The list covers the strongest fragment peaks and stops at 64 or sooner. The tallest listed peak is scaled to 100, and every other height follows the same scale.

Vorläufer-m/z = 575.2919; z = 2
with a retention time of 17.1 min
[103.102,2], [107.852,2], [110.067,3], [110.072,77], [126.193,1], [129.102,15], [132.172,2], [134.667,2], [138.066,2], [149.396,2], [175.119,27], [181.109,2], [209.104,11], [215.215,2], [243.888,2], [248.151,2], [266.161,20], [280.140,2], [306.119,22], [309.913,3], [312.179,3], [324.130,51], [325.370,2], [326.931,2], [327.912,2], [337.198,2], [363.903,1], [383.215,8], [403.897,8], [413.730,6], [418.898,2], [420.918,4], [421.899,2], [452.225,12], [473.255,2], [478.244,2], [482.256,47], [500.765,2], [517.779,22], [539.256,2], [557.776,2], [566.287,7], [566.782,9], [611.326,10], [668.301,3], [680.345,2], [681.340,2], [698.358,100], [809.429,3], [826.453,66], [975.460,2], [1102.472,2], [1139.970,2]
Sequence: DAHKSEVAHR, 0.99
Modified residues: none; Formula: C47H76N18O16; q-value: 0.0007; Protein's organism: Homo sapiens
Peak assignments: 110.072 = imm(H); 175.119 = y1; 181.109 = int(AH-CO); 209.104 = int(AH); 266.161 = int(HK); 306.119 = b3-H2O; 312.179 = y2; 324.130 = b3; 337.198 = int(AHK); 383.215 = y3; 413.730 = y7(2+); 452.225 = b4; 473.255 = y8-H2O(2+); 482.256 = y8(2+); 517.779 = y9(2+); 539.256 = b5; 566.287 = p-H2O(2+); 566.782 = p-NH3(2+); 611.326 = y5; 668.301 = b6; 680.345 = y6-H2O; 698.358 = y6; 809.429 = y7-NH3; 826.453 = y7; 975.460 = b9

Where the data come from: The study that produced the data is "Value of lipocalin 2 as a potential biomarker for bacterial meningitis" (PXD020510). This sample is of Homo sapiens origin. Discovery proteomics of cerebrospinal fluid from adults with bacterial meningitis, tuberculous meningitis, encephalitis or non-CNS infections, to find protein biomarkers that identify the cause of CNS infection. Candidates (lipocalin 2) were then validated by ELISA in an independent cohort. Recorded for this sample: material: cerebrospinal fluid. Proteolysis: trypsin. Data were collected on Q Exactive HF.